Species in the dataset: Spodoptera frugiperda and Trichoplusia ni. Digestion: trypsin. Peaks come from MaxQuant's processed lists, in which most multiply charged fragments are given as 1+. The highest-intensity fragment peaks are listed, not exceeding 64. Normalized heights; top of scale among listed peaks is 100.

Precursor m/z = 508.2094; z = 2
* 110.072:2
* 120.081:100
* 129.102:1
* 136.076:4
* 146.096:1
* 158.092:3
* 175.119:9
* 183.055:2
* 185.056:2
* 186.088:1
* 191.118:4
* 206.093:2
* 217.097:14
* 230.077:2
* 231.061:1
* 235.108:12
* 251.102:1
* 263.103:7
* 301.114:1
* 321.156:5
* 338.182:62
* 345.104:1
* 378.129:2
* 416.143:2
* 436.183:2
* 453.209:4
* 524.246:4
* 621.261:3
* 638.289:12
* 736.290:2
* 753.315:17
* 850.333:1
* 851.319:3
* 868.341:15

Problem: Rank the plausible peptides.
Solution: FDDNADYR
Posterior probability: 99%

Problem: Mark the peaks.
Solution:
* 120.081 = imm. F
* 136.076 = imm. Y
* 158.092 = y1-NH3
* 175.119 = y1
* 186.088 = int(NA)
* 230.077 = int(DN)
* 231.061 = int(DD)
* 235.108 = a2
* 263.103 = b2
* 301.114 = int(DNA)
* 321.156 = y2-NH3
* 338.182 = y2
* 345.104 = int(DDN)
* 378.129 = b3
* 416.143 = int(DDNA)
* 436.183 = y3-NH3
* 453.209 = y3
* 524.246 = y4
* 621.261 = y5-NH3
* 638.289 = y5
* 736.290 = y6-NH3
* 753.315 = y6
* 850.333 = y7-H2O
* 851.319 = y7-NH3
* 868.341 = y7

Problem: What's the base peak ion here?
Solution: m/z 120.081 corresponds to imm. F, i.e. the immonium ion of phenylalanine.

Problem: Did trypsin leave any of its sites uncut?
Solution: The peptide contains none.